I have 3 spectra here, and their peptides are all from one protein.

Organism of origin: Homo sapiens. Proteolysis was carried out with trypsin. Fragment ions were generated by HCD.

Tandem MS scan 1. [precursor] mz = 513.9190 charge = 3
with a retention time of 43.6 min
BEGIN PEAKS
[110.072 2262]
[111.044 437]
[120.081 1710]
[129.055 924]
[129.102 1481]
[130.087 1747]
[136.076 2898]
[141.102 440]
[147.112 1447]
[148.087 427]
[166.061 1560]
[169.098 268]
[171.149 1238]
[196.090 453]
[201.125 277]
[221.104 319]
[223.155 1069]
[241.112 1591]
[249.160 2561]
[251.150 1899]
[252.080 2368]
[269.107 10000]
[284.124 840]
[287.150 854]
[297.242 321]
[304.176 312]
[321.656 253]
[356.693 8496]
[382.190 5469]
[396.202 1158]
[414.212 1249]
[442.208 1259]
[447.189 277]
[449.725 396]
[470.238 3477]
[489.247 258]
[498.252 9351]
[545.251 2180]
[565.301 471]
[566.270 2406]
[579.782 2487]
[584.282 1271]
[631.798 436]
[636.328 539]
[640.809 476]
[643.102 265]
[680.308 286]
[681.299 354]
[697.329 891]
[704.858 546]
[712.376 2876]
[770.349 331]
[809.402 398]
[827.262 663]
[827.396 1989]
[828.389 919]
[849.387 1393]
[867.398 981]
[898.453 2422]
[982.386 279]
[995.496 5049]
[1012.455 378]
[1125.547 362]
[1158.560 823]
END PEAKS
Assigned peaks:
mz,ion
110.072,imm. H
120.081,imm. F
129.102,y1-H2O
130.087,y1-NH3
136.076,imm. Y
141.102,PA-CO internal
147.112,y1
169.098,PA internal
223.155,HL-CO internal
241.112,a2
251.150,HL internal
269.107,b2
284.124,PAD internal
304.176,FR internal
321.656,b5 2+
356.693,y5 2+
382.190,b3
414.212,y6 2+
447.189,YPAD internal
449.725,y7 2+
470.238,y11 3+
489.247,y8-H2O 2+
498.252,y8 2+
545.251,b4
565.301,y4
566.270,b9 2+
579.782,y9 2+
636.328,y10 2+
697.329,b11 2+
704.858,y11 2+
712.376,y5
809.402,y6-H2O
827.396,y6
898.453,y7
995.496,y8
1158.560,y9
Likeliest peptide: MHLYPADFRFDK
Match probability: 0.99
Not ruled out: n/a

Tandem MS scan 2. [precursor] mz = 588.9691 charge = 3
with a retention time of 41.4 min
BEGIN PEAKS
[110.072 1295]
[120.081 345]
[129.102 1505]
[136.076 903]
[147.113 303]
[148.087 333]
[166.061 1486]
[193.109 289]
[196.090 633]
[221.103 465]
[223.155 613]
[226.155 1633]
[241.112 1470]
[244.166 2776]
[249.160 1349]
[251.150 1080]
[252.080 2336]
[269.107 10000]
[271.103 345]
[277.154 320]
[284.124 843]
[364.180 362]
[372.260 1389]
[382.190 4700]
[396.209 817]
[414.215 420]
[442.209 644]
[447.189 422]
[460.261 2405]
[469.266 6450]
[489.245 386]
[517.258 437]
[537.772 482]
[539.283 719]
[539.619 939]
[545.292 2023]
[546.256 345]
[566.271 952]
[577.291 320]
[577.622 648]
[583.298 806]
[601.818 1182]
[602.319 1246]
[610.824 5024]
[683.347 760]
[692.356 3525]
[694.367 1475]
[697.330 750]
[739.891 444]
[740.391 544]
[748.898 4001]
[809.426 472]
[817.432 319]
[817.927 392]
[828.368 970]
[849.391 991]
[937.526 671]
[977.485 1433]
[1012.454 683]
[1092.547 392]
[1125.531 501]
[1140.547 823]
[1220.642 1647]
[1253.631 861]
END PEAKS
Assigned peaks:
mz,ion
110.072,imm. H
120.081,imm. F
129.102,y1-H2O
136.076,imm. Y
147.113,y1
223.155,HL-CO internal
226.155,y2-H2O
241.112,a2
244.166,y2
249.160,LY-CO internal
251.150,HL internal
269.107,b2
277.154,LY internal
284.124,PAD internal
364.180,b3-H2O
372.260,y3
382.190,b3
414.215,HLY internal
447.189,YPAD internal
460.261,y7-H2O 2+
469.266,y7 2+
566.271,b9 2+
583.298,p-NH3 3+
601.818,y10-H2O 2+
602.319,y10-H2O 2+ M+1
610.824,y10 2+
683.347,y11-H2O 2+
692.356,y11 2+
739.891,y12-H2O 2+
740.391,y12-NH3 2+
748.898,y12 2+
817.432,y13 2+
817.927,y13 2+ M+1
828.368,b7
937.526,y7
1220.642,y10
Likeliest peptide: MHLYPADFRFDKPK
Match probability: 0.99
Not ruled out: n/a

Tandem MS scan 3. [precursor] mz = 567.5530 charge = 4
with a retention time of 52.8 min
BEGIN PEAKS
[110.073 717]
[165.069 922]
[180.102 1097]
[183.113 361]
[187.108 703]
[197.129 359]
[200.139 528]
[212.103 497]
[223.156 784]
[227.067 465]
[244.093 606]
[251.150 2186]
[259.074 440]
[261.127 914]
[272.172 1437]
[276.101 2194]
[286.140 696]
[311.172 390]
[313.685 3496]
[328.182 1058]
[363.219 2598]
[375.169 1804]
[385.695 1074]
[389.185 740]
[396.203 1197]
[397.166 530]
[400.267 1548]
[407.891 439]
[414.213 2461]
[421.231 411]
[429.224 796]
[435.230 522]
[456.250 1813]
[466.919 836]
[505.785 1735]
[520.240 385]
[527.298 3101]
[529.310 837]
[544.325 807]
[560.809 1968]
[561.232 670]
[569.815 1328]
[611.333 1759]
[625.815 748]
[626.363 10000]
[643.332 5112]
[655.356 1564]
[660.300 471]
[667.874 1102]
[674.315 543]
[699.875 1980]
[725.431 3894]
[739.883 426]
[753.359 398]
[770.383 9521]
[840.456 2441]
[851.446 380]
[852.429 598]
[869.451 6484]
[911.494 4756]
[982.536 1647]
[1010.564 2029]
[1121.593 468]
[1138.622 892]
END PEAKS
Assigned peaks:
mz,ion
110.073,imm. H
197.129,VP internal
223.156,a2
244.093,QD internal
251.150,b2
261.127,IM[Oxidation] internal
272.172,y2
276.101,M[Oxidation]Q internal
286.140,VAD internal
313.685,y5 2+
328.182,b5 2+
363.219,y6 2+
375.169,M[Oxidation]QV internal
385.695,b6 2+
389.185,IM[Oxidation]Q internal
396.203,b3-H2O
400.267,y3
414.213,b3
429.224,y11 3+
435.230,b7 2+
456.250,y8 2+
466.919,y12 3+
505.785,y9 2+
520.240,YLQD internal
527.298,b4
529.310,y4
560.809,y10-H2O 2+
569.815,y10 2+
611.333,y11-CH4SO 2+
626.363,y5
643.332,y11 2+
655.356,b5
667.874,y12-CH4SO 2+
699.875,y12 2+
725.431,y6
753.359,b6-NH3
770.383,b6
840.456,y7
851.446,b7-H2O
852.429,b7-NH3
869.451,b7
911.494,y8
982.536,b8
1010.564,y9
1121.593,y10-NH3
1138.622,y10
Likeliest peptide: HLYLQDVIM[Oxidation]QVADVPEKPR
Match probability: 0.99
Not ruled out: n/a

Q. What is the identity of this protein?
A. Zinc finger protein 511 (ZNF511, Q8NB15).

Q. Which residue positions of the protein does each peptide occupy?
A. HLYLQDVIMQVADVPEKPR (58-76), MHLYPADFRFDK (168-179), MHLYPADFRFDKPK (168-181).

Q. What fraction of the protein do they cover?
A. 33 of 252 residues covered (13%).